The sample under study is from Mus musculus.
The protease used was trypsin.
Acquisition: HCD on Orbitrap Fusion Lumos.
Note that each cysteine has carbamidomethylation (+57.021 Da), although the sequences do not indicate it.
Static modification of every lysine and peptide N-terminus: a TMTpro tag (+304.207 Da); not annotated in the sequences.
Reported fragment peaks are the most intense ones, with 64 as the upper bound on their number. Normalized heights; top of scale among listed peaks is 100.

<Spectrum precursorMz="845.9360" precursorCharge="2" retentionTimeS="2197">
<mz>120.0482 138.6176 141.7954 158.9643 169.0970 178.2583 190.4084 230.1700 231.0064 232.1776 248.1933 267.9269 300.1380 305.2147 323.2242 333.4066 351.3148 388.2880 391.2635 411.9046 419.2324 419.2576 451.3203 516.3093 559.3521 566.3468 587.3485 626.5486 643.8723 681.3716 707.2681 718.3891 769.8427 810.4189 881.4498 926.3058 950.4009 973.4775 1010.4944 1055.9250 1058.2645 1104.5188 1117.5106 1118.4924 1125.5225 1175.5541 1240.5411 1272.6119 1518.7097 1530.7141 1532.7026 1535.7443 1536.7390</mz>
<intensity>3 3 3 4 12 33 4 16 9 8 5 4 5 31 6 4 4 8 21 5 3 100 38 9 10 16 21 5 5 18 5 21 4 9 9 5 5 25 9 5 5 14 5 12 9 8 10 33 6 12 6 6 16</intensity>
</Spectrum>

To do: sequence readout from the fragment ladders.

Converting the precursor at m/z 845.9360 (2+) to neutral mass gives 1689.857 Da.

y ions read from the C-terminal end; the starting point is water plus a proton (19.018):
y1 451.3203: +432.3025 = K(+304.21)
y2 566.3468: +115.0265 = D
y3 681.3716: +115.0248 = possibly D
y4 810.4189: +129.0473 = E
y5 973.4775: +163.0586 = Y
y6 1104.5188: +131.0413 = M
y7 1175.5541: +71.0353 = A
y8 1272.6119: +97.0578 = P
Delta (MH+ - last y): 418.25 = N with the terminal +304.21

b series read N-terminus first; origin at a proton (1.007):
b1 419.2576: +418.2503 = N with the terminal +304.21
b2 516.3093: +97.0517 = P
b3 587.3485: +71.0392 = A
b4 718.3891: +131.0406 = M
b5 881.4498: +163.0607 = Y
b6 1010.4944: +129.0446 = E
b7 1125.5225: +115.0281 = possibly D
b8 1240.5411: +115.0186 = D
Last b -> MH+ - H2O (whole peptide): 432.31 = K(+304.21)

These steps get as far as NPAMYE<gap 115.0281>DK, leaving the gaps open.

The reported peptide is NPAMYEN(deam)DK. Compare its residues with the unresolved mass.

115.0281: N(deam), 115.027 by calculation
Calculated mass 1689.853 Da; observed 1689.857 Da.

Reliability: 99%
Fragment matches: 451.3203: y1+ | 566.3468: y2+ | 681.3716: y3+ | 810.4189: y4+ | 973.4775: y5+ | 1104.5188: y6+ | 1175.5541: y7+ | 1272.6119: y8+ | 419.2576: b1+ | 516.3093: b2+ | 587.3485: b3+ | 718.3891: b4+ | 881.4498: b5+ | 1010.4944: b6+ | 1125.5225: b7+ | 1240.5411: b8+ | 391.2635: a1+ | 559.3521: a3+ | 169.0970: PA internal | 300.1380: PAM internal | 707.2681: PAMYEN(deam) internal | 305.2147: whole tag